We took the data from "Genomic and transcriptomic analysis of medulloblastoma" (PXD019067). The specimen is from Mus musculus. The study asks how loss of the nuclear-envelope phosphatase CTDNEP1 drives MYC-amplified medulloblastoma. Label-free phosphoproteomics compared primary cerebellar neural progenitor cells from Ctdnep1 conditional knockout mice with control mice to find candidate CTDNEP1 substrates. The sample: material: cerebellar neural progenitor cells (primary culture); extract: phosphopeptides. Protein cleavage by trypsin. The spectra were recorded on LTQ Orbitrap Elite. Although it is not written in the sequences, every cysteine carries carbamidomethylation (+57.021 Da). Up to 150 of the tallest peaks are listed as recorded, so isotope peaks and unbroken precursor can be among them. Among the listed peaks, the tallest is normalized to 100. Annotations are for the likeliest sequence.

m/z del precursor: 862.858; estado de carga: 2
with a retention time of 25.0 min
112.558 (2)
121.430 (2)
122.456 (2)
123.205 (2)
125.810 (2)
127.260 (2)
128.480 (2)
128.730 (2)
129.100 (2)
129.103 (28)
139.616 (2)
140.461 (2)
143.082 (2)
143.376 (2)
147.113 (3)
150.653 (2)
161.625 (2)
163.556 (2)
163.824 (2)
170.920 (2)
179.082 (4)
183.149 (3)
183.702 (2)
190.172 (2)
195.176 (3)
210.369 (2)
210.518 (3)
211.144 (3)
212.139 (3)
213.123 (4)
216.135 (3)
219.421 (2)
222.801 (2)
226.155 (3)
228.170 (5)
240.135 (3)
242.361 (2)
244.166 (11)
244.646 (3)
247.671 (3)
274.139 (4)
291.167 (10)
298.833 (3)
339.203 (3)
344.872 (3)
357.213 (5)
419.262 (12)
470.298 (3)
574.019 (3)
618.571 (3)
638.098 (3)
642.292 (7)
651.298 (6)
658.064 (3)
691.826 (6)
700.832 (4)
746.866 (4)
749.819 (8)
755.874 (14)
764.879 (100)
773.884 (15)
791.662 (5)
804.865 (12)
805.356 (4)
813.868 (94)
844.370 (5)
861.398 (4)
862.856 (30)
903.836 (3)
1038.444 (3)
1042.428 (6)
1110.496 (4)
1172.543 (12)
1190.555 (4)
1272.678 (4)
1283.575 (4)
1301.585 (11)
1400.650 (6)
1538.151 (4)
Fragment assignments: 813.868 p-H3PO4²⁺, 862.856 p²⁺, 129.103 y1-H2O, 419.262 y4, 291.167 y3, 749.819 y13-H3PO4²⁺, 357.213 b3, 228.170 b2, 274.139 y3-NH3, 339.203 b3-H2O, 147.113 y1, 470.298 b4, 211.144 b2-NH3, 216.135 y2-H2O
Rank 1: KVELS[Phospho]ES[Phospho]EEDKGSK
Match probability: 99%
Modified residues: phosphorylation on S5 and phosphorylation on S7
Elemental formula: C64H111N17O34P2
Monoisotopic mass: 1723.6955 Da
Explained intensity: 37%
From protein: Serine/arginine repetitive matrix protein 1 (Srrm1, Q52KI8)
Position in protein: 457-470
Neutral mass: 1723.701 Da